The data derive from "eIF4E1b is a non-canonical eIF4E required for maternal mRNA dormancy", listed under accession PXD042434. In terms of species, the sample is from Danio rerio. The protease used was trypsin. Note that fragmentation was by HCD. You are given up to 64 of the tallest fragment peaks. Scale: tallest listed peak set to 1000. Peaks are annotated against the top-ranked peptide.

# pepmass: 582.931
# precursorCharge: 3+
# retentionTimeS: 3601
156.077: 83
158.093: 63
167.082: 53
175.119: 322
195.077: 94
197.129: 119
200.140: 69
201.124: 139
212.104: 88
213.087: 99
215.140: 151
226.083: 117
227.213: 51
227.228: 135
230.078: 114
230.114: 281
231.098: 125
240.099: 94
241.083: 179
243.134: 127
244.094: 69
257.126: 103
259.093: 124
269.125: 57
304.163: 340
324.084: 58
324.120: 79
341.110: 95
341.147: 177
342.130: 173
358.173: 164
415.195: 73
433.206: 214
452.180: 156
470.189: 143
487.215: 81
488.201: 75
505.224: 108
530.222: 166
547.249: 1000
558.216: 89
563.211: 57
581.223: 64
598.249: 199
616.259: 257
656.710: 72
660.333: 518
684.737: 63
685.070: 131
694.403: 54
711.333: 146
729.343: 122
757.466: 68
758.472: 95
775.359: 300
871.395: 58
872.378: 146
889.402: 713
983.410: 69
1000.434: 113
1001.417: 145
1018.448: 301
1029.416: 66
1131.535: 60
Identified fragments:
175.119  y1 +R
304.163  y2 +E
433.206  y3 +E
547.249  y4 +N
660.333  y5 +L
775.359  y6 +D
889.402  y7 +N
1018.448  y8 +E
1131.535  y9 +L
259.093  b2 +EE
488.201  b4 +TQ
616.259  b5 +Q
729.343  b6 +L
158.093  y1-NH3
415.195  y3-H2O
530.222  y4-NH3
871.395  y7-H2O
872.378  y7-NH3
1000.434  y8-H2O
1001.417  y8-NH3
241.083  b2-H2O
342.130  b3-H2O
470.189  b4-H2O
598.249  b5-H2O
711.333  b6-H2O
231.098  a2
212.104  int TQ-H2O
215.140  int LE-CO
226.083  int EN-H2O
230.078  int ND
230.114  int TQ
243.134  int LE
244.094  int EN
257.126  int QQ
358.173  int TQQ
487.215  int ETQQ
ID: EETQQLENDLNEER 0.99
Elemental formula: C69H111N21O32; Monoisotopic mass: 1745.7704 Da; Matched intensity: 75%; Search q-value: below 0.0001; Protein match: Unconventional myosin-Va (myo5aa, A0AB32TCA0); Location: 1063-1076; Measured neutral mass: 1745.771 Da